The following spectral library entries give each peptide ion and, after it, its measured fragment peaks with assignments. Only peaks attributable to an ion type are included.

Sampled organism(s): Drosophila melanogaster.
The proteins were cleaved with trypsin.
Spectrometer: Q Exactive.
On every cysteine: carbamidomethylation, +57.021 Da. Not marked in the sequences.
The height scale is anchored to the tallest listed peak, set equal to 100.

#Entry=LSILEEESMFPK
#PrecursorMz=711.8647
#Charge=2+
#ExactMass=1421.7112
m/z  relative abundance  label
120.08  5  imm. F
129.10  8  y1-H2O
130.09  4  y1-NH3
147.11  11  y1
173.13  46  a2
183.11  8  b2-H2O
199.18  27  int. IL-CO
201.12  58  b2
215.14  8  int. LE-CO
226.16  13  y2-H2O
227.18  17  int. IL
241.08  2  int. EE-H2O
243.13  17  int. LE
244.17  84  y2
245.13  2  int. FP
259.09  7  int. EE
286.21  2  a3
296.20  87  b3-H2O
314.21  34  b3
330.11  3  int. ESM-H2O
346.12  3  int. EES
348.12  3  int. ESM
356.22  5  int. ILE
366.15  2  int. SMF
370.13  2  int. EEE-H2O
372.18  6  int. LEE
388.14  5  int. EEE
391.23  41  y3
399.30  7  a4
427.29  5  b4
443.25  7  int. SILE
501.22  4  int. LEEE
522.28  9  y4
555.27  4  y9^2
609.31  25  y5
720.34  3  y6-H2O
738.35  23  y6
849.38  7  y7-H2O
867.39  52  y7
978.42  15  y8-H2O
996.44  100  y8
1091.51  4  y9-H2O
1109.52  92  y9
1222.61  20  y10
1291.63  3  y11-H2O
1309.64  18  y11
//
Match confidence: 0.99